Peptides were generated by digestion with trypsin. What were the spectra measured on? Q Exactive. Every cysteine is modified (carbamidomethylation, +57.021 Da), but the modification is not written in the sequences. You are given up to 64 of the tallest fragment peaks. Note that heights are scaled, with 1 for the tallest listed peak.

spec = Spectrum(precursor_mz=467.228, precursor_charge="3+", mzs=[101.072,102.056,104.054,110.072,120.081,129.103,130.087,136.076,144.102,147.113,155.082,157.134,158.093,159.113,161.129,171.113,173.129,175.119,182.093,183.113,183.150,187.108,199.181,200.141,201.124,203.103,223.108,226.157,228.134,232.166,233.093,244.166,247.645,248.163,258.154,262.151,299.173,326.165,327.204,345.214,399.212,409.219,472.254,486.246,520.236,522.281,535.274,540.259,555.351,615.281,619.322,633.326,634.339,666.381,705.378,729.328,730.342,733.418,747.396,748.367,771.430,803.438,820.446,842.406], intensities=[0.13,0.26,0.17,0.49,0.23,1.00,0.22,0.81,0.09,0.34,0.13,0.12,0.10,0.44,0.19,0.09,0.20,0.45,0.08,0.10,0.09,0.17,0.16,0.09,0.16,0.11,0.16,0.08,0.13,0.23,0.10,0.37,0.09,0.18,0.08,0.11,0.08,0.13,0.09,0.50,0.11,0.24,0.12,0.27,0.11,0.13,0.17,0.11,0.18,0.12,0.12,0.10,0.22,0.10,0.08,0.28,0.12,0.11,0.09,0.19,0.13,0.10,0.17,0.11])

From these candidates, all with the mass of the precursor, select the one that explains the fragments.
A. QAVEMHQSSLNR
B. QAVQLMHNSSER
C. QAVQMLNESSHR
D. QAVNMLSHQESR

Which one? C, QAVQMLNESSHR. The number of matched b and y ions is 2 for A, 3 for B, 7 for C and 3 for D.

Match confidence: 99%
Ions assigned: 175.119 [y1]; 399.212 [y3]; 486.246 [y4]; 615.281 [y5]; 729.328 [y6]; 842.406 [y7]; 299.173 [b3]; 158.093 [y1-NH3]; 182.093 [b2-H2O]; 409.219 [b4-H2O]; 540.259 [b5-H2O]; 101.072 [a1]; 102.056 [imm. E]; 104.054 [imm. M]; 110.072 [imm. H]